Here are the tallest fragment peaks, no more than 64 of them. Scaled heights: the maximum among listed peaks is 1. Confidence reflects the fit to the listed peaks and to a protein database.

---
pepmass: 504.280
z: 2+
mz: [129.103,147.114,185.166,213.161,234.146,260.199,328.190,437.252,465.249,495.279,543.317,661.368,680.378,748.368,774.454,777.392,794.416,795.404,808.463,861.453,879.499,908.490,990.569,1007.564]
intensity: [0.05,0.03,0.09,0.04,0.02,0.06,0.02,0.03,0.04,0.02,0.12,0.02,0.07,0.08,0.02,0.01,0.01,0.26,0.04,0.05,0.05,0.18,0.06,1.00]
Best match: VLDHPGELK
Confidence: 99%
PTMs: none
Formula: C45H74N12O14
Calculated monoisotopic mass: 1006.5447 Da
Intensity explained: 91%
Bond coverage: 6 of 8
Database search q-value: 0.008
Observed mass: 1006.545 Da
Cleavage: one end was not made by the enzyme
Residues the ladder does not order: P5-E7
Fragment matches: {"129.103": "y(1)-H2O", "147.114": "y(1)", "185.166": "a(2)", "213.161": "b(2)", "260.199": "y(2)", "328.190": "b(3)", "437.252": "a(4)", "465.249": "b(4)", "495.279": "prec-H2O 2+", "543.317": "y(5)", "680.378": "y(6)", "748.368": "b(7)", "777.392": "y(7)-H2O", "795.404": "y(7)", "861.453": "b(8)", "908.490": "y(8)", "1007.564": "prec"}

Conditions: Species sampled: Diplonema papillatum. The sample: strain: ATCC 50162; material: cells; medium: ocean salt medium with 1% horse serum and 0.04% yeast extract; time: late exponential phase. Proteolysis was carried out with trypsin. The instrument used was LTQ Orbitrap Elite. Where isotope peaks gave a fragment's charge, it was converted to its singly charged m/z.